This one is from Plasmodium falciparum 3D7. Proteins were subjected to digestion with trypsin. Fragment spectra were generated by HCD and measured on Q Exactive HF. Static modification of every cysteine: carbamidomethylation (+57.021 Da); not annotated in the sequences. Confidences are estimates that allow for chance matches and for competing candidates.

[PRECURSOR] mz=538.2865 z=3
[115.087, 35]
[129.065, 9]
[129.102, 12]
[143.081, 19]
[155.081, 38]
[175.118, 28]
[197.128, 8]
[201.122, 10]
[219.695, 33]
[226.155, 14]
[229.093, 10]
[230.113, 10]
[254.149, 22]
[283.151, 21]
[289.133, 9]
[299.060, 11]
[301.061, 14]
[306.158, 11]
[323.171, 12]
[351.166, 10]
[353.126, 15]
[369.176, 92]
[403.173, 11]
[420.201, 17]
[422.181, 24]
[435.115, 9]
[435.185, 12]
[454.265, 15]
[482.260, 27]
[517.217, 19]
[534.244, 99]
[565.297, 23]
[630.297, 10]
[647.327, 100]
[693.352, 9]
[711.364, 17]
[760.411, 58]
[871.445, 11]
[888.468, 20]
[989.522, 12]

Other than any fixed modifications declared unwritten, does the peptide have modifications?
Nope.

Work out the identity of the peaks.
a2 115.087
b2 143.081
internal-PG 155.081
y1 175.118
internal-NN 229.093
internal-TQ 230.113
internal-PGV 254.149
y2-NH3 289.133
y2 306.158
internal-PGVD 369.176
y3-NH3 403.173
y3 420.201
internal-PGVDL 482.260
y4-NH3 517.217
y4 534.244
y5-NH3 630.297
y5 647.327
y6 760.411
y7-NH3 871.445
y7 888.468
y8 989.522

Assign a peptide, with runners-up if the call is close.
#1 AAPGVDLTQLLNNMR (prob. 99%)

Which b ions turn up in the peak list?
b2.